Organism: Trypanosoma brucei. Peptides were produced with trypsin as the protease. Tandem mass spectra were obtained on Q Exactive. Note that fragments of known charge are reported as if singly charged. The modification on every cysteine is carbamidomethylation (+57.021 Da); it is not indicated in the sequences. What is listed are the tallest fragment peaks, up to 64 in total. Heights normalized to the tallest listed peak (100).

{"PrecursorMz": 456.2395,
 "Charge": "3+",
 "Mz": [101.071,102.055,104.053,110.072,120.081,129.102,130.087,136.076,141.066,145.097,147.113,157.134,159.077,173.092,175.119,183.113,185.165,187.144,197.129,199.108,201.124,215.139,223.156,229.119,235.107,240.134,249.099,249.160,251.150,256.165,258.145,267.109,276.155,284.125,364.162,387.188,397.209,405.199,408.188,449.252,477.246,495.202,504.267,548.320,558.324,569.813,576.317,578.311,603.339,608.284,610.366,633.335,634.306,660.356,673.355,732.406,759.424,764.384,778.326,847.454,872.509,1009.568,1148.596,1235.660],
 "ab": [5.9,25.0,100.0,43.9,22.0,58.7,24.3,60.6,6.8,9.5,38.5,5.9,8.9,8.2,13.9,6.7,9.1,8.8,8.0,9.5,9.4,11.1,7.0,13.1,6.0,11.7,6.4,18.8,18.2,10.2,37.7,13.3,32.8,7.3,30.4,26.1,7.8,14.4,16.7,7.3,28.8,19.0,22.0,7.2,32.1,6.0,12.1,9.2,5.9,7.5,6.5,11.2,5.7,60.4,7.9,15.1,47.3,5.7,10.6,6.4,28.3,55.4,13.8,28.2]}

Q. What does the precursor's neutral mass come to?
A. Mass (neutral) 1365.697 Da, computed as (m/z − 1.00728) × 3.

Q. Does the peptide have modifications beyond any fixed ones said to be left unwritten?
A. No modification to report.

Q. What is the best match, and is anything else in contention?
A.
1. MPEHLVGVVEEK | 99%

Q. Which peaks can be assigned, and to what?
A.
- Imm-E, 102.055
- Imm-M, 104.053
- Imm-H, 110.072
- y1-H2O, 129.102
- y1-NH3, 130.087
- y1, 147.113
- internal VE-CO, 201.124
- internal HL-CO, 223.156
- internal VE, 229.119
- internal EH-H2O, 249.099
- internal HL, 251.150
- internal VGV, 256.165
- y2-H2O, 258.145
- internal EH, 267.109
- y2, 276.155
- internal PEH, 364.162
- y3-H2O, 387.188
- y3, 405.199
- internal PEHL, 477.246
- b4, 495.202
- y4, 504.267
- y10^2+, 569.813
- internal PEHLV, 576.317
- y5, 603.339
- b5, 608.284
- internal PEHLVG, 633.335
- y6, 660.356
- y7, 759.424
- b7, 764.384
- y8, 872.509
- y9, 1009.568
- y11, 1235.660